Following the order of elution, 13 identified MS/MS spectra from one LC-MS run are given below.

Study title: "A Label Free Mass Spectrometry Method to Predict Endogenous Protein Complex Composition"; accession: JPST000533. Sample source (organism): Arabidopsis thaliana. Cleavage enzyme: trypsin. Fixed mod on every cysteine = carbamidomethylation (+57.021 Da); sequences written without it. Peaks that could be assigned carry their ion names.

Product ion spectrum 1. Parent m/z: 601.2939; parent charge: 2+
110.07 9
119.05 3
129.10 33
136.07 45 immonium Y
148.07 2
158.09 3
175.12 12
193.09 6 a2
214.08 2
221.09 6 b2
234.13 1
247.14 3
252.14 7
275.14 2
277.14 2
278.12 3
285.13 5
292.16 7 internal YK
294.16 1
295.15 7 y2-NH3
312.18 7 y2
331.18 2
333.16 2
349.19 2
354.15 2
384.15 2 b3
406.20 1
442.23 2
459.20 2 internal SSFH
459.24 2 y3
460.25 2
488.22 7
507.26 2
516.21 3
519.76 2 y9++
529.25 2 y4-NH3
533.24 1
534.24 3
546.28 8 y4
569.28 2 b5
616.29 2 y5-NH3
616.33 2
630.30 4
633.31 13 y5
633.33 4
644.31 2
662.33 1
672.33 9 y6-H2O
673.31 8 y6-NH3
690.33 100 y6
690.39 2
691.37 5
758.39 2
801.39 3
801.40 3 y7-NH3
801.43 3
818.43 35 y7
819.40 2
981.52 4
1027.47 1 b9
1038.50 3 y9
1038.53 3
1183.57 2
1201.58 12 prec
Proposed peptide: YGYKGSSFHR [almost certain]
Share of listed intensity explained: 65%
Measured neutral mass: 1200.573 Da
Residues whose order the peaks leave open: none

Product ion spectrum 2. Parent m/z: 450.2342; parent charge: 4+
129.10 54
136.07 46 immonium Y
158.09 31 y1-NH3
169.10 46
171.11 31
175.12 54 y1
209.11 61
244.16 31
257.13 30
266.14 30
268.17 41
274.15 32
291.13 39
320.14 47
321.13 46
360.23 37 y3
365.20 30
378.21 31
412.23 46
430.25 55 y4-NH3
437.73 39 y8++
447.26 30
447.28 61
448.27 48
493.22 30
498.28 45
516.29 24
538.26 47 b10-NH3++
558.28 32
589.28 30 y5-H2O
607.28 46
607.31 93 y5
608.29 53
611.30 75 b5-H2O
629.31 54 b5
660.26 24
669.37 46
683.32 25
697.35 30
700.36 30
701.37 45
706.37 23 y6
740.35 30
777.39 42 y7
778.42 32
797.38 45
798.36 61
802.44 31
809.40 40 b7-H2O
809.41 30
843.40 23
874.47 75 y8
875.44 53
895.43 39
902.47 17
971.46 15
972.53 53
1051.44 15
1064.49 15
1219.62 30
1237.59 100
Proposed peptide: HAEKYPTPPAVCSGKR [highly likely]
Share of listed intensity explained: 30%
Measured neutral mass: 1796.908 Da
Residues whose order the peaks leave open: H1-Y5, P6-P8, C12-S13, G14-K15

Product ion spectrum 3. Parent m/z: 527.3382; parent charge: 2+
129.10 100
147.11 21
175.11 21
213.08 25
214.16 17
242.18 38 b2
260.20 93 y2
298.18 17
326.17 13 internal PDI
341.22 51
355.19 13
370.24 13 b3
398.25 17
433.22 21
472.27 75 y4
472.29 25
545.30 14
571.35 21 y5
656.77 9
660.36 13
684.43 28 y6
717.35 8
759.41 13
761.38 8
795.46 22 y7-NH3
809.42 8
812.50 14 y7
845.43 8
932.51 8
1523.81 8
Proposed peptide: IKQLVPDIK [almost certain]
Share of listed intensity explained: 43%
Measured neutral mass: 1052.662 Da
Residues whose order the peaks leave open: I1-K2, P6-D7, I8-K9

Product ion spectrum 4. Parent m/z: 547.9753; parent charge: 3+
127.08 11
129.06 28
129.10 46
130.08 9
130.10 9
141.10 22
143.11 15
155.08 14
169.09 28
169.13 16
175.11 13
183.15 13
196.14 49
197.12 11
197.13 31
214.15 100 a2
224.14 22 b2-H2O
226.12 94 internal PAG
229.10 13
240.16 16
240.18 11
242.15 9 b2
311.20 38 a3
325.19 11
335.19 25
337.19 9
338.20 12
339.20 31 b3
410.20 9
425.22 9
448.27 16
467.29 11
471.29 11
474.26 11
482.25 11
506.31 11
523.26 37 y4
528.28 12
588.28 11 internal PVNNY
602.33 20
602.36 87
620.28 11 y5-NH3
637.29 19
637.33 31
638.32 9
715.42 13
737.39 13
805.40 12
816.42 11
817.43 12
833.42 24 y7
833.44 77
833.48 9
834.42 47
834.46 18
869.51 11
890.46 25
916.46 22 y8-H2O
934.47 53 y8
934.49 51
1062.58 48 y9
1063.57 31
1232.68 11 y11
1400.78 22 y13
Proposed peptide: QIPAGIKTPVNNYAR [almost certain]
Share of listed intensity explained: 35%
Measured neutral mass: 1640.904 Da
Residues whose order the peaks leave open: Q1-I2, G5-I6, P9-N11, N12-R15

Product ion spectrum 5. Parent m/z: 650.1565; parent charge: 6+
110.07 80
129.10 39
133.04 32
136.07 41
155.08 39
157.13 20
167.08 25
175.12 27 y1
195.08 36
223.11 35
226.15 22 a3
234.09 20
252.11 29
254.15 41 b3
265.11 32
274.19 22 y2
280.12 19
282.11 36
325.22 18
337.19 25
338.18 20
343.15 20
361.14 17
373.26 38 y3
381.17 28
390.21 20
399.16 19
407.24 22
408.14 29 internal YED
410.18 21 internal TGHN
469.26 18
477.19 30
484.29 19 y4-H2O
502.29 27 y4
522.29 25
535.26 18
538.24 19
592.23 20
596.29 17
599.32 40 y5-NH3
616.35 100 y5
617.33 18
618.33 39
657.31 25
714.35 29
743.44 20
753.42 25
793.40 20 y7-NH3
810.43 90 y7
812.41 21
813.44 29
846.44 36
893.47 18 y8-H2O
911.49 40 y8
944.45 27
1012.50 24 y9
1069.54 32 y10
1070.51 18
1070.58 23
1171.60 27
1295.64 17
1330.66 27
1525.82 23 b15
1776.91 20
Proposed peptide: VPGVTKTEVGYSHGIVHNPSYEDVCTGTTGHNEVVR [highly likely]
Share of listed intensity explained: 34%
Measured neutral mass: 3894.895 Da
Residues whose order the peaks leave open: V1-G3, V4-I15, V16-T26, G30-H31

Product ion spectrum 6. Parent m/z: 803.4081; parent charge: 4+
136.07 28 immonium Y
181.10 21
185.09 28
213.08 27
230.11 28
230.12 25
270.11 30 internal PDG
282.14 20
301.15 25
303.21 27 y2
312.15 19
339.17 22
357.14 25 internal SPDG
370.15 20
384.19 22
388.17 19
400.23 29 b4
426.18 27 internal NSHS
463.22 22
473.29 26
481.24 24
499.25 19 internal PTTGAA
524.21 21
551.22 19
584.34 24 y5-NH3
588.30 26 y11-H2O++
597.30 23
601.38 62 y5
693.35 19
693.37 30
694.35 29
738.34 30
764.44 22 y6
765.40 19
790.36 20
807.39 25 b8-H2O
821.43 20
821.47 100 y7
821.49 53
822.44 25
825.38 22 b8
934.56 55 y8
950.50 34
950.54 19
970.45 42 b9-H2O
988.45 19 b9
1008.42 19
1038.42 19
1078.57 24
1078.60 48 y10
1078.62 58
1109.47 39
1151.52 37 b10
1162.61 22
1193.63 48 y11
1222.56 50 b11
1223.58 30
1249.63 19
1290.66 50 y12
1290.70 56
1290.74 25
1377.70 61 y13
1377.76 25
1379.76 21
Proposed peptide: LTNANSHSYYAPTTGAAISPDGSIGYGQIRK [highly likely]
Share of listed intensity explained: 45%
Measured neutral mass: 3209.603 Da
Residues whose order the peaks leave open: L1-A4, N5-S8, P12-I18, G22-S23, G27-I29, R30-K31

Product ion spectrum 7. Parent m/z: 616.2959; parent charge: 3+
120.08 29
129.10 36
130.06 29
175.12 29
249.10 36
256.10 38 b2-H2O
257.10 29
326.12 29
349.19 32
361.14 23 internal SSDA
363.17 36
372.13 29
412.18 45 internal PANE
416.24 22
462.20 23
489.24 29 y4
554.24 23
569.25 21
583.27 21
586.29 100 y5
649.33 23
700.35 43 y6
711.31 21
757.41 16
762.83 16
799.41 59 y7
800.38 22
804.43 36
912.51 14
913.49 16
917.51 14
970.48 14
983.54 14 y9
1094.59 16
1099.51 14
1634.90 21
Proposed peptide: WSVDSSSDAIVNPANER [highly likely]
Share of listed intensity explained: 34%
Measured neutral mass: 1845.866 Da
Residues whose order the peaks leave open: W1-D8, A9-I10, A14-R17

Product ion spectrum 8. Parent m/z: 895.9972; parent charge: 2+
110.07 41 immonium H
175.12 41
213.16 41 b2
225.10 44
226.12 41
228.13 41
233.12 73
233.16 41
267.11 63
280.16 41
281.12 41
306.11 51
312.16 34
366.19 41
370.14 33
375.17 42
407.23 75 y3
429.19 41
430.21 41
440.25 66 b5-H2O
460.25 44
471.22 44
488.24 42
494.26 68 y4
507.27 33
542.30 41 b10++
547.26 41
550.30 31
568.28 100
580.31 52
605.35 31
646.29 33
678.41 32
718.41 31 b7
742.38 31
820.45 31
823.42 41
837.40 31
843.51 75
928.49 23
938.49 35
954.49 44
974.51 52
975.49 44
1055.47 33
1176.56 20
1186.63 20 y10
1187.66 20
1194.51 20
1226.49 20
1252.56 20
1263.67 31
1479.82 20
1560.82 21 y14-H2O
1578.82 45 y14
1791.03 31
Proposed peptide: LVTGSFLVHETLSPYK [highly likely]
Share of listed intensity explained: 20%
Measured neutral mass: 1789.980 Da
Residues whose order the peaks leave open: L1-V2, T3-F6, V8-E10, T11-L12, P14-K16

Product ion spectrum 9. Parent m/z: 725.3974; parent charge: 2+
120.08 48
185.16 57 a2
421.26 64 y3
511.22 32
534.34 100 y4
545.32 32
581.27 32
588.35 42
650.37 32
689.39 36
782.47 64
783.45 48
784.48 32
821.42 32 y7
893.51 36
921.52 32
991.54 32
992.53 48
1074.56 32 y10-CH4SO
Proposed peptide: VLVM(ox)VAGDDLFVR [highly likely]
Share of listed intensity explained: 34%
Measured neutral mass: 1448.780 Da
Residues whose order the peaks leave open: V1-A6, G7-D9, F11-R13

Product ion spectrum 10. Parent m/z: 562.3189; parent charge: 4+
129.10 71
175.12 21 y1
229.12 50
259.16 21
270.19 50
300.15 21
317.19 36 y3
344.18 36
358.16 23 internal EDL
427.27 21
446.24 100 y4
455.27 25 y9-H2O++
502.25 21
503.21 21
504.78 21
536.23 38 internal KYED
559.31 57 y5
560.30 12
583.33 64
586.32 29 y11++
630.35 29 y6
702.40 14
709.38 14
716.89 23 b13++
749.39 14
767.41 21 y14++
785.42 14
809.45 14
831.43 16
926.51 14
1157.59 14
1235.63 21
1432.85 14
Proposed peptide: VVKEVTGAKYEDLLAAIEAAR [highly likely]
Share of listed intensity explained: 42%
Measured neutral mass: 2245.246 Da
Residues whose order the peaks leave open: V1-G7, A8-Y10, E11-L13, L14-A15

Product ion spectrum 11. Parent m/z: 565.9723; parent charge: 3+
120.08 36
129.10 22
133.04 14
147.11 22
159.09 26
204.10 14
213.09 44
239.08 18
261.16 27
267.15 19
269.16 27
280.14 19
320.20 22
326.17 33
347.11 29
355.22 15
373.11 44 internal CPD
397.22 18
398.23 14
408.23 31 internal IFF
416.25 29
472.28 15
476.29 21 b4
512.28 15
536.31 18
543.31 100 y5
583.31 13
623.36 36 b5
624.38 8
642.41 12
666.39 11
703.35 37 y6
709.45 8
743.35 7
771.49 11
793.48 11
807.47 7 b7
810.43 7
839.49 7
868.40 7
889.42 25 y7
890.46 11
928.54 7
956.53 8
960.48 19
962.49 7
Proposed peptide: SKIFFIAWCPDIAK [highly likely]
Share of listed intensity explained: 32%
Measured neutral mass: 1694.895 Da
Residues whose order the peaks leave open: S1-F4, I6-A7, P10-K14

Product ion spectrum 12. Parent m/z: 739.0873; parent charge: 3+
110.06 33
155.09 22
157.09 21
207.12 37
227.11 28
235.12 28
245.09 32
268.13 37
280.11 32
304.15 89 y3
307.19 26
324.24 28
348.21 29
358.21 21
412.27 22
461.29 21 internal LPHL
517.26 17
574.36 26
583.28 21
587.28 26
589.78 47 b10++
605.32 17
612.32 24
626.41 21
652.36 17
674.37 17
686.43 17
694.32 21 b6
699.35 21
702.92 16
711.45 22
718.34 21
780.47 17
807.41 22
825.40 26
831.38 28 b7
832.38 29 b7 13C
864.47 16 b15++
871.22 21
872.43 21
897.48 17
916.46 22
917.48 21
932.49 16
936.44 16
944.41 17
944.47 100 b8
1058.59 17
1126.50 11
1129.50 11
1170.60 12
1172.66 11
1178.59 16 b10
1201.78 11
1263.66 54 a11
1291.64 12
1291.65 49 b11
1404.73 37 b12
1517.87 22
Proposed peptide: LEDHQAHLPHLILPLLAPST [highly likely]
Share of listed intensity explained: 34%
Measured neutral mass: 2214.240 Da
Residues whose order the peaks leave open: L1-A6, P9-H10, L13-L15, L16-A17, P18-T20

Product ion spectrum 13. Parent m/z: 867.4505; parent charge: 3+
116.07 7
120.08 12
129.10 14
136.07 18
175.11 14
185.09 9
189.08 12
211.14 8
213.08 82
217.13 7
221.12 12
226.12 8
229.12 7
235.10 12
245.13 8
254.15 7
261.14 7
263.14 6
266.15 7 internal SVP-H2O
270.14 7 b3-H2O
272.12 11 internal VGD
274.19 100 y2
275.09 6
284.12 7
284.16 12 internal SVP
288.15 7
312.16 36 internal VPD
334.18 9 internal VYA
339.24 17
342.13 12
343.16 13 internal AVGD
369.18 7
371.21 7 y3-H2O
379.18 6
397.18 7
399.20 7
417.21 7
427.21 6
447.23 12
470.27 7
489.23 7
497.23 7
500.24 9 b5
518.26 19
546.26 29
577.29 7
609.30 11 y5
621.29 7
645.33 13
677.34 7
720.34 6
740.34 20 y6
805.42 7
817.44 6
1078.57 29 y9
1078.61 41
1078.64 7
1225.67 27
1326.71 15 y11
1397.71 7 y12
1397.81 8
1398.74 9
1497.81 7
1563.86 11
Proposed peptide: TSVPDVYAVGDVATFPLKMYGDVR [highly likely]
Share of listed intensity explained: 33%
Measured neutral mass: 2599.330 Da
Residues whose order the peaks leave open: T1-D5, V6-V12, T14-F15, P16-K18, Y20-D22, V23-R24